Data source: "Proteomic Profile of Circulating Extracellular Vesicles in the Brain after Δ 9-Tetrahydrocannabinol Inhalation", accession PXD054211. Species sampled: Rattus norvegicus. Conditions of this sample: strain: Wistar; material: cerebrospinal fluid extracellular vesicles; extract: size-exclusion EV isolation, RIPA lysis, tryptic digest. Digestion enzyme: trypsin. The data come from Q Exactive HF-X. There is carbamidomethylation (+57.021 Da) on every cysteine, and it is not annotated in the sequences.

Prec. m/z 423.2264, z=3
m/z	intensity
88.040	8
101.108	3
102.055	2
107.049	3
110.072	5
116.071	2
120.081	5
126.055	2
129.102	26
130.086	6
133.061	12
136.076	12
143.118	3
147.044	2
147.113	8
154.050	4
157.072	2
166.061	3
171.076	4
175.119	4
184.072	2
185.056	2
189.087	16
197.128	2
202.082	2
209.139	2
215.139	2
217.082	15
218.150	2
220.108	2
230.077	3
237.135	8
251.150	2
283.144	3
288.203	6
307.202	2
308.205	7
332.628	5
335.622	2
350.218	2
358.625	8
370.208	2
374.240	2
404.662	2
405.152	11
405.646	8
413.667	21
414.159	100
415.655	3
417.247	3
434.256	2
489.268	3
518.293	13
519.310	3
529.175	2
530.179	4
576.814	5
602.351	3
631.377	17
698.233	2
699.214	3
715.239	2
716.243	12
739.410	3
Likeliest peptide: DDGLKHLDNLK
Probability correct: 90%
Next best: -
PTMs: none
Explained intensity: 17%
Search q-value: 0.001
Cleavage: one end was not made by the enzyme
Order taken from the database: G3-L4, N9-L10
Interpreted peaks:
y1 +K	147.11
y3 +NL	374.24
y4 +D	489.27
y5 +L	602.35
y6 +H	739.41
y6(2+)	370.21
y7(2+) +K	434.26
y9(2+) +GL	519.31
y1-18	129.10
y1-17	130.09
a1	88.04
imm K	101.11
imm H	110.07